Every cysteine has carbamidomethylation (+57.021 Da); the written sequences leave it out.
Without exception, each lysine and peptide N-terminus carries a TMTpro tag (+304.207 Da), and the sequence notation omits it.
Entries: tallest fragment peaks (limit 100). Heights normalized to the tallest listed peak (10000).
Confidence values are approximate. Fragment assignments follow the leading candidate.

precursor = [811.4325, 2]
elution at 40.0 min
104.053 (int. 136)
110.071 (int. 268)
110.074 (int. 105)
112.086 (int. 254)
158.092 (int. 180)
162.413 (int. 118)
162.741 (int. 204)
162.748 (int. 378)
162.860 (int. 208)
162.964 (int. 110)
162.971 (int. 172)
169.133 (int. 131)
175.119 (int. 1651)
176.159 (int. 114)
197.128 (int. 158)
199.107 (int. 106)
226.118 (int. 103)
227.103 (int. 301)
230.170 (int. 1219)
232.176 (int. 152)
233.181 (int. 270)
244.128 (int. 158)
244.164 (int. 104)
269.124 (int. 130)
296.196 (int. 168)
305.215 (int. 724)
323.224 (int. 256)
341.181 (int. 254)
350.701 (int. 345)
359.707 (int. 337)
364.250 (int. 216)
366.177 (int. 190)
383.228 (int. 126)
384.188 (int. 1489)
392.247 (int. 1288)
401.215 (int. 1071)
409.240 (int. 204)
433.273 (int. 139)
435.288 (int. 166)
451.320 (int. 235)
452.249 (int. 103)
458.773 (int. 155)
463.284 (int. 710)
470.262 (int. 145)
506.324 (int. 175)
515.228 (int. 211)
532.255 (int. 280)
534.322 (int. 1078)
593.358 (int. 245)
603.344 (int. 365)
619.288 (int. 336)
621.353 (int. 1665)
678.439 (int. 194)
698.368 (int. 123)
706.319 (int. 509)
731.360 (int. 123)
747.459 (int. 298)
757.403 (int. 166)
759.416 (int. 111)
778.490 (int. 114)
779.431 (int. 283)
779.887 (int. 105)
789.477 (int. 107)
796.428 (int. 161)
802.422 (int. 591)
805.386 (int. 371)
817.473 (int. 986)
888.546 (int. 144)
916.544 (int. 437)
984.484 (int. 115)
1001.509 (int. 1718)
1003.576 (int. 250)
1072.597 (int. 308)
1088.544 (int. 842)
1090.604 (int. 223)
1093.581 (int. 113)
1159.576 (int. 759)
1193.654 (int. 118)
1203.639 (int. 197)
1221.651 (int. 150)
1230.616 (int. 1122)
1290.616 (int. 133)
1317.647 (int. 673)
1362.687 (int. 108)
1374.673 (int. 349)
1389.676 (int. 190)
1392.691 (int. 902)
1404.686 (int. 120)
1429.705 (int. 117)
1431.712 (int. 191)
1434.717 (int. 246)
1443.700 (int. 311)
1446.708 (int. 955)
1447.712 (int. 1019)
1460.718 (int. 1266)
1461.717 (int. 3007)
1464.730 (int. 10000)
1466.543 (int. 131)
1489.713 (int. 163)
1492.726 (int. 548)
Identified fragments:
175.119	y1 +R
401.215	y3 +PE
532.255	y4 +M
619.288	y5 +S
706.319	y6 +S
805.386	y7 +V
1001.509	y9 +PV
1088.544	y10 +S
1159.576	y11 +A
1230.616	y12 +A
392.247	b1 +S
463.284	b2 +A
534.322	b3 +A
621.353	b4 +S
817.473	b6 +PV
916.544	b7 +V
1003.576	b8 +S
1090.604	b9 +S
1221.651	b10 +M
158.092	y1-NH3
384.188	y3-NH3
515.228	y4-NH3
984.484	y9-NH3
603.344	b4-H2O
1072.597	b9-H2O
1203.639	b10-H2O
364.250	a1
435.288	a2
506.324	a3
593.358	a4
789.477	a6
888.546	a7
1193.654	a10
802.422	p-H2O^2+
296.196	int PVV
383.228	int SPVV
470.262	int PVVSS
104.053	imm M
112.086	imm R-NH3
305.215	cleaved tag
Interpretation: SAASPVVSSMPER - very strong
Mass error: +2.4 ppm
Bond coverage: 10 of 12
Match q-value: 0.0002
Protein's organism: Homo sapiens

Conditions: Sample details: organism: Homo sapiens; influenza A virus; strain: A549; material: cells; fraction: F13. Digestion enzyme: trypsin. Fragmentation = HCD.